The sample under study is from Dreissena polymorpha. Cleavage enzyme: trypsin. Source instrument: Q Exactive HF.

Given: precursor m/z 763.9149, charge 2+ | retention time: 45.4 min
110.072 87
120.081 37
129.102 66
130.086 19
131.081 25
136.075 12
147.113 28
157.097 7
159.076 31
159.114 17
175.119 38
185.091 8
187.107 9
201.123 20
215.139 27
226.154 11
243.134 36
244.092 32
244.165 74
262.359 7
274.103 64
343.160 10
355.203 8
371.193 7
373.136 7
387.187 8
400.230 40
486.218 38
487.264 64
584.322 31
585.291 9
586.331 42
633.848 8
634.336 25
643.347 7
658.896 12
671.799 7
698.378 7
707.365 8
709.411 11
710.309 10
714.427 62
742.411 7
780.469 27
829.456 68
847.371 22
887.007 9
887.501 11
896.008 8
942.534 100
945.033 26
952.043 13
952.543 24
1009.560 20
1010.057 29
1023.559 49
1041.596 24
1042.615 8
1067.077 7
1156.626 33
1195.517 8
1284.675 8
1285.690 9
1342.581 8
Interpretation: LEQDVLDKVSPAGR, probability 0.70 or LEQDVIDKVSPAGR, probability 0.30
The I/L forms fit the peaks equally well.
Observed mass: 1525.815 Da
What each peak is under the best match:
110.072 87 ?
120.081 37 ?
129.102 66 ?
130.086 19 ?
131.081 25 ?
136.075 12 ?
147.113 28 ?
157.097 7 int. SP-28
159.076 31 ?
159.114 17 int. VS-28
175.119 38 y1
185.091 8 int. SP
187.107 9 int. VS
201.123 20 ?
215.139 27 a2
226.154 11 ?
243.134 36 b2
244.092 32 int. QD
244.165 74 ?
262.359 7 ?
274.103 64 ?
343.160 10 int. QDV
355.203 8 ?
371.193 7 b3
373.136 7 int. EQD
387.187 8 ?
400.230 40 y4
486.218 38 b4
487.264 64 y5
584.322 31 ?
585.291 9 b5
586.331 42 y6
633.848 8 y12-18^2+
634.336 25 y12-17^2+
643.347 7 ?
658.896 12 ?
671.799 7 ?
698.378 7 b6
707.365 8 y13^2+
709.411 11 ?
710.309 10 ?
714.427 62 y7
742.411 7 ?
780.469 27 ?
829.456 68 y8
847.371 22 ?
887.007 9 ?
887.501 11 ?
896.008 8 ?
942.534 100 y9
945.033 26 ?
952.043 13 ?
952.543 24 ?
1009.560 20 ?
1010.057 29 ?
1023.559 49 ?
1041.596 24 y10
1042.615 8 ?
1067.077 7 ?
1156.626 33 y11
1195.517 8 ?
1284.675 8 y12
1285.690 9 ?
1342.581 8 ?